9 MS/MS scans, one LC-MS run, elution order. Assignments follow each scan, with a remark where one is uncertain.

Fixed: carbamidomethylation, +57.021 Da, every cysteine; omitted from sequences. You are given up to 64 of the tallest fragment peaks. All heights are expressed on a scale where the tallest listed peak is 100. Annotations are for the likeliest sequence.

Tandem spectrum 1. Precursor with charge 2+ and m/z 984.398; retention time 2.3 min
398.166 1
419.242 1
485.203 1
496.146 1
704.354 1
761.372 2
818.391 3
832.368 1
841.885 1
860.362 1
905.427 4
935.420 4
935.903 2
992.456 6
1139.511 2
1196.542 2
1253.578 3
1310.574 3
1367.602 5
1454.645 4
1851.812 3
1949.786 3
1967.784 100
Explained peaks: precursor (1967.784); y10 (992.456); y15 (1367.602); precursor-H3PO4²⁺ (935.420); y16 (1454.645); y9 (905.427); y8 (818.391); y14 (1310.574); y13 (1253.578); y12 (1196.542); y11 (1139.511); y7 (761.372); b5-H2O (496.146); y6 (704.354); y3 (419.242)
Assignment: TSS(+79.97)SASGGGGFSSGGGNNMLR
Conf.: 35%
Lower-ranked matches: TS(+79.97)SSASGGGGFSSGGGNNMLR (confidence 35%); T(+79.97)SSSASGGGGFSSGGGNNMLR (confidence 15%); TSSS(+79.97)ASGGGGFSSGGGNNMLR (confidence 15%)

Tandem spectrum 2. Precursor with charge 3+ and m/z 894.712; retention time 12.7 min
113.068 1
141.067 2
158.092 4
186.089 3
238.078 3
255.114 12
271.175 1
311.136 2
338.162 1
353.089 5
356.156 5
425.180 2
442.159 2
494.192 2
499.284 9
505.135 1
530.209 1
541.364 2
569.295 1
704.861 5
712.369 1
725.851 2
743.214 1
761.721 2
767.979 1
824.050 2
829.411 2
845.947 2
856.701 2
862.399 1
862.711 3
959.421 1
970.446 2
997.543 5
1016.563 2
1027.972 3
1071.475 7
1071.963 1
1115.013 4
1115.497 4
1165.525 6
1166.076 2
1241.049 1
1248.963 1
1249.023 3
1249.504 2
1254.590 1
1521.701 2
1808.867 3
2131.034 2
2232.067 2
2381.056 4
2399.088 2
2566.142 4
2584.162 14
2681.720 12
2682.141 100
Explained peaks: precursor (2682.141); b3-H3PO4 (255.114); y9²⁺ (499.284); y20²⁺ (1071.475); y22²⁺ (1165.525); b4-H3PO4 (356.156); y9 (997.543); b3 (353.089); a2 (158.092); y21²⁺ (1115.013); y17 (1808.867); y23²⁺ (1249.023); b2 (186.089); y19²⁺ (1027.972); y18²⁺ (970.446); y23-H3PO4 (2399.088); y14 (1521.701); y24³⁺ (856.701); y4 (541.364); y13²⁺ (725.851); y21-H3PO4 (2131.034); y22-H3PO4 (2232.067); y14-H3PO4²⁺ (712.369); b7 (743.214)
Assignment: NAS(+79.97)TSSDMSSLASQGT(+79.97)PSNSAPLRR
Conf.: 60%
Lower-ranked matches: NAS(+79.97)TSSDMSSLAS(+79.97)QGTPSNSAPLRR (confidence 30%)

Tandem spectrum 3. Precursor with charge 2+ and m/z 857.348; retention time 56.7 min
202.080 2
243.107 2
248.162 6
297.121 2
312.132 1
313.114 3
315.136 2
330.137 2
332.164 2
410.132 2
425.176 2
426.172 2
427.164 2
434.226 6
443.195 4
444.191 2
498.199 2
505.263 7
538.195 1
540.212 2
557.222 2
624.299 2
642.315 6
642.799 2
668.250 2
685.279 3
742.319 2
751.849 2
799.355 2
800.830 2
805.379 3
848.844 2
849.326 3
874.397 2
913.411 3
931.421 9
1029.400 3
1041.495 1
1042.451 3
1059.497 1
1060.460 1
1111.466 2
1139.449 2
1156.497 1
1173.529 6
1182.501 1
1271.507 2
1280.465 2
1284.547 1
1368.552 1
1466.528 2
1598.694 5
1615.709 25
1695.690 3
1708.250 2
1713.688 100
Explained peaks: precursor (1713.688); y9-H3PO4 (931.421); y5 (505.263); y4 (434.226); y6 (642.315); y2 (248.162); y11-H3PO4 (1173.529); b4 (443.195); b6 (685.279); y9 (1029.400); y7 (805.379); b3 (315.136); b5 (557.222); y10-H2O (1139.449); y14-H3PO4²⁺ (751.849); y11 (1271.507); precursor-NH3²⁺ (848.844); b13 (1466.528); b7 (742.319); b3-H2O (297.121); y8-H3PO4 (874.397); y14²⁺ (800.830); b4-H2O (425.176); b10-H3PO4 (1111.466); b5-NH3 (540.212); y6-H2O (624.299); b11 (1280.465); y10-H3PO4 (1059.497); b11-H3PO4 (1182.501); b13-H3PO4 (1368.552)
Assignment: (+42.01)-ASNQNQGS(+79.97)YHAGETK
Conf.: 99%
Modifications: acetylation on the N-terminus and phosphorylation on S8
Elemental formula: C66H101N22O30P
Explained intensity: 71%
Order taken from the database: S2-N3, G12-E13, T14-K15

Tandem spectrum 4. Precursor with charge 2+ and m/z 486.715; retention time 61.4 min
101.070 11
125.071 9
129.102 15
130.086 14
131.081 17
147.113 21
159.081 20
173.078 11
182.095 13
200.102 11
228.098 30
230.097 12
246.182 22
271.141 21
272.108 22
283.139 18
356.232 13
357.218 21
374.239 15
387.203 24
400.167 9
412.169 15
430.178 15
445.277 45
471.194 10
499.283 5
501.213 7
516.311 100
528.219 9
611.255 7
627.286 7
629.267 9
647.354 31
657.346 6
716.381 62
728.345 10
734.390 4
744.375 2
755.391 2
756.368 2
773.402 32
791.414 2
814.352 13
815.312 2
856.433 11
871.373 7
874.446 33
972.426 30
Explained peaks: y5 (516.311); y7-H3PO4 (716.381); y4 (445.277); y8-H3PO4 (773.402); y6 (647.354); b3-H3PO4 (228.098); precursor (972.426); y8-H3PO4²⁺ (387.203); y2 (246.182); internal AAQ (271.141); y1 (147.113); a2 (131.081); b5-H3PO4 (430.178); y1-H2O (129.102); y3 (374.239); y1-NH3 (130.086); y7 (814.352); internal AQ (200.102); Imm-Q (101.070); b8-H3PO4 (728.345); b7-H3PO4 (629.267); b6-H3PO4 (501.213); y8 (871.373); y5-NH3 (499.283)
Assignment: TGS(+79.97)MAAQVK
Conf.: 98%
Modifications: phosphorylation on S3
Elemental formula: C36H66N11O16PS
Explained intensity: 68%
Order taken from the database: none

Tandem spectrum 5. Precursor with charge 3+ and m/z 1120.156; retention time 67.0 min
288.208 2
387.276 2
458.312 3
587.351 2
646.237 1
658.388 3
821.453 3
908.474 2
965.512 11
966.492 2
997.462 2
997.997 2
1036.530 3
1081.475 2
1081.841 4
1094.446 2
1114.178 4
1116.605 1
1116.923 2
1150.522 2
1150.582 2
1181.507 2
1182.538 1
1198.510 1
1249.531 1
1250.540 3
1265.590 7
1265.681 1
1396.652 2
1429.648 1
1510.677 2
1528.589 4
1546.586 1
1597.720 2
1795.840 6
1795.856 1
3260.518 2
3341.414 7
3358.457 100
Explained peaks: precursor (3358.457); y9 (965.512); y12 (1265.590); y17 (1795.840); y6 (658.388); y10 (1036.530); y4 (458.312); y7 (821.453); y11 (1150.582); y13 (1396.652); y3 (387.276); y2 (288.208); b12-NH3 (1181.507); y5 (587.351); y8 (908.474); y14 (1510.677); y19²⁺ (997.462); y15 (1597.720); b12 (1198.510); b15-NH3 (1546.586)
Assignment: QGTEADTATHVSS(+79.97)PTPTSNMDNAGSYAEAVLR
Conf.: 85%
Modifications: phosphorylation on S13
Elemental formula: C134H213N40O57PS
Explained intensity: 78%
Order taken from the database: Q1-S12, P14-T15, P16-T17, L31-R32

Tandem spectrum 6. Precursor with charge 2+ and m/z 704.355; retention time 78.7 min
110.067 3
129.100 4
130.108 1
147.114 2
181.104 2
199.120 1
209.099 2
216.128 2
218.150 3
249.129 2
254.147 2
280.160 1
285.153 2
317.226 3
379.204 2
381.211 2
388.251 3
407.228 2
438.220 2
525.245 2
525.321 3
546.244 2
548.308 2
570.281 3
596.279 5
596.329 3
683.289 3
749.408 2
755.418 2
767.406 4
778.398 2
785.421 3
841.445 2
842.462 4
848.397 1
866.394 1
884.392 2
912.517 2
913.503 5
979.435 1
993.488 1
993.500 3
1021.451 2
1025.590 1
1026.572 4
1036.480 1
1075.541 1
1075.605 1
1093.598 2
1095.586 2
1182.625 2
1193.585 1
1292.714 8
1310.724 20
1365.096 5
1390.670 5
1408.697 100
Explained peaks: y4 (388.251); b9-H3PO4 (785.421); y5 (525.321); b11-H3PO4 (993.500); y2 (218.150); y9 (841.445); b11²⁺ (546.244); y1 (147.114); y12-NH3 (1095.586); b3-H3PO4 (285.153); y11 (1025.590)
Assignment: KS(+79.97)SLASSAAHAVAK
Conf.: 50%
Lower-ranked matches: KSS(+79.97)LASSAAHAVAK (confidence 35%)

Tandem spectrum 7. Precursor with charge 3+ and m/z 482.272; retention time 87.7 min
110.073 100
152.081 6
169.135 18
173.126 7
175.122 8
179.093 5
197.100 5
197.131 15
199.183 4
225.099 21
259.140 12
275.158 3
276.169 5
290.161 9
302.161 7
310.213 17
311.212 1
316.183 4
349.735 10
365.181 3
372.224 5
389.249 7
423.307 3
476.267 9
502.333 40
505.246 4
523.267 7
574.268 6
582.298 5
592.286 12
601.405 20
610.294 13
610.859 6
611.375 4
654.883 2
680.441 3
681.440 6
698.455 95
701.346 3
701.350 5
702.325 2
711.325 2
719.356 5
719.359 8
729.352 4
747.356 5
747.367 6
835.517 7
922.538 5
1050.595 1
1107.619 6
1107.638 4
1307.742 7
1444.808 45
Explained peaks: Imm-H (110.073); y6 (698.455); precursor (1444.808); y4 (502.333); b2 (225.099); y5 (601.405); internal PVL (310.213); b6 (610.294); y2-NH3 (259.140); b6-H2O (592.286); y6²⁺ (349.735); precursor-H2O³⁺ (476.267); a7 (719.359); y1 (175.122); b5 (523.267); y3 (389.249); y12 (1307.742); y7 (835.517); y6-NH3 (681.440); y11²⁺ (610.859); y10 (1107.619); b7 (747.356); y8 (922.538); a2 (197.100); a6 (582.298); y2 (276.169); y3-NH3 (372.224); b5-H2O (505.246); b7-H2O (729.352); b7-H2O²⁺ (365.181); y6-H2O (680.441); y9 (1050.595)
Assignment: HSLGQSHPVLLTR
Conf.: 99%
Modifications: none
Elemental formula: C63H105N21O18
Explained intensity: 81%
Order taken from the database: none

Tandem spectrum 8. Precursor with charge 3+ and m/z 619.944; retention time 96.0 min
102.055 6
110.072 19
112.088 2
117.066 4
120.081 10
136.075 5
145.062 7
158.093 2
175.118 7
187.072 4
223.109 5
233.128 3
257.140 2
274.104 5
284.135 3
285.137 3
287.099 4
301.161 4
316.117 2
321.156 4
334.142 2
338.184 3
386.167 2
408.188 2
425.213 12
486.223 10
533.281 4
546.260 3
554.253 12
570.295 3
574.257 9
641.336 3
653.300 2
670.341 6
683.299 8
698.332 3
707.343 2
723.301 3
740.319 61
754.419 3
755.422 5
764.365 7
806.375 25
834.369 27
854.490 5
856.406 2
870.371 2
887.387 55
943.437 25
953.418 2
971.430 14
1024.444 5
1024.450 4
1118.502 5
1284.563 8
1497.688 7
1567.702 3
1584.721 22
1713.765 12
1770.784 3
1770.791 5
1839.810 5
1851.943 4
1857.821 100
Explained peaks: precursor (1857.821); y6 (740.319); y7 (887.387); b8 (834.369); a9 (943.437); a8 (806.375); y13 (1584.721); Imm-H (110.072); b9 (971.430); y3 (425.213); y14 (1713.765); y4 (554.253); Imm-F (120.081); b9²⁺ (486.223); b6 (574.257); y10 (1284.563); y5 (683.299); y12 (1497.688); b2 (145.062); y1 (175.118); Imm-E (102.055); Imm-Y (136.075); b3 (274.104); b10 (1118.502); y2-NH3 (321.156); a2 (117.066); internal GE (187.072); y8 (1024.450); internal SGR (301.161); internal HF (285.137); y15 (1770.784); y2 (338.184); a6 (546.260); y13-NH3 (1567.702); y6-NH3 (723.301); y1-NH3 (158.093); Imm-R-NH3 (112.088); y7-NH3 (870.371); y3-NH3 (408.188); internal HF-CO (257.140); internal FGE (334.142); b7-H2O (653.300); b9-H2O (953.418); internal GEE (316.117)
Assignment: SGESGRPYHFGEESYR
Conf.: 99%
Modifications: none
Elemental formula: C80H112N24O28
Explained intensity: 87%
Order taken from the database: G5-R6, P7-Y8

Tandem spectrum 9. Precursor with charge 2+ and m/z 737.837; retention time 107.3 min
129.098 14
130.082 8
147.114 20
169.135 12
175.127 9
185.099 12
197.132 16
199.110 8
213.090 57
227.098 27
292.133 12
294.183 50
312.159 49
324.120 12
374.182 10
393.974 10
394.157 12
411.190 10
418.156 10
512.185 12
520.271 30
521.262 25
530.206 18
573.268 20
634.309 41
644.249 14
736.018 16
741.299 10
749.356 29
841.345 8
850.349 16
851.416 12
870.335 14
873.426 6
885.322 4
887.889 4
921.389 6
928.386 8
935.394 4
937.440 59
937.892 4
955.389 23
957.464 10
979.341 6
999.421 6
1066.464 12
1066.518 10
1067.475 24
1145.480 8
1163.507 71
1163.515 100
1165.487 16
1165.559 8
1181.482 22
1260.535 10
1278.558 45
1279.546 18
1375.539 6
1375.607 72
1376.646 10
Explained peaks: y10 (1163.515); y12 (1375.607); b11-H2O (1163.507); y8 (937.440); y2 (294.183); b3 (312.159); y11 (1278.558); y5 (634.309); y4 (520.271); y6 (749.356); b9 (955.389); b11 (1181.482); y1 (147.114); y10-H2O²⁺ (573.268); b2 (197.132); y9 (1066.464); a2 (169.135); y11-H2O (1260.535); internal STDN (418.156); b8 (841.345)
Assignment: VPDPESTDNPEFK
Conf.: 99%
Modifications: none
Elemental formula: C64H95N15O25
Explained intensity: 59%
Order taken from the database: S6-T7, P10-E11

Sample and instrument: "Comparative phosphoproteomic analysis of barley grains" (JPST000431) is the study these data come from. The study asks how abscisic acid signalling through protein phosphorylation changes during after-ripening, when barley seed dormancy is lost. Phosphoproteomes of embryos from barley grains were compared. Experimental condition: organism: Hordeum vulgare; material: seed embryo; extract: phosphopeptide enrichment (HAMMOC). Peptides were generated by digestion with trypsin. The mass spectrometer was TripleTOF 5600.